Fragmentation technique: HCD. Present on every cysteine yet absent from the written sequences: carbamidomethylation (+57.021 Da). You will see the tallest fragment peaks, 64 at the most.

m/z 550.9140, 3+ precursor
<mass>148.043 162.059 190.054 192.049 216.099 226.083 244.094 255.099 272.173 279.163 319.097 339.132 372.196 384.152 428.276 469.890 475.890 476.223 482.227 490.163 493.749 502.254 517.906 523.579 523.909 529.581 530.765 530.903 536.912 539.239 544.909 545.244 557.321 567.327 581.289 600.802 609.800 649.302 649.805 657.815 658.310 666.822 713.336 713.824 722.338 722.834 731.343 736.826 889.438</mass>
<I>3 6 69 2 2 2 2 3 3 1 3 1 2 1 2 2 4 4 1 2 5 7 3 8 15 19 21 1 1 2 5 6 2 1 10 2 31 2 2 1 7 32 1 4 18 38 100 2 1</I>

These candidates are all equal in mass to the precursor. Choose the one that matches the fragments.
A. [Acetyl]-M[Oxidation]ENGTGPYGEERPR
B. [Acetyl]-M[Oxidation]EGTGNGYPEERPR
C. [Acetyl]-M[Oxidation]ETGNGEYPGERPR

It's A: [Acetyl]-M[Oxidation]ENGTGPYGEERPR. b and y ions matched: 14 for A, 9 for B and 10 for C.

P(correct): 99%
Fragment ions: 731.34 = y13 2+, 190.05 = b1, 722.83 = y13-NH3 2+, 666.82 = y12 2+, 609.80 = y11 2+, 530.77 = y9 2+, 529.58 = prec-CH4SO 3+, 722.34 = y13-H2O 2+, 581.29 = y10 2+, 502.25 = y8 2+, 658.31 = y12-NH3 2+, 162.06 = a1, 545.24 = prec-NH3 3+, 544.91 = prec-H2O 3+, 255.10 = b2-CH4SO, 319.10 = b2, 272.17 = y2, 372.20 = y6 2+, 226.08 = int EN-H2O, 244.09 = int EN, 428.28 = y3, 557.32 = y4, 490.16 = b4, 216.10 = int GTG, 657.82 = y12-H2O 2+, 279.16 = y4 2+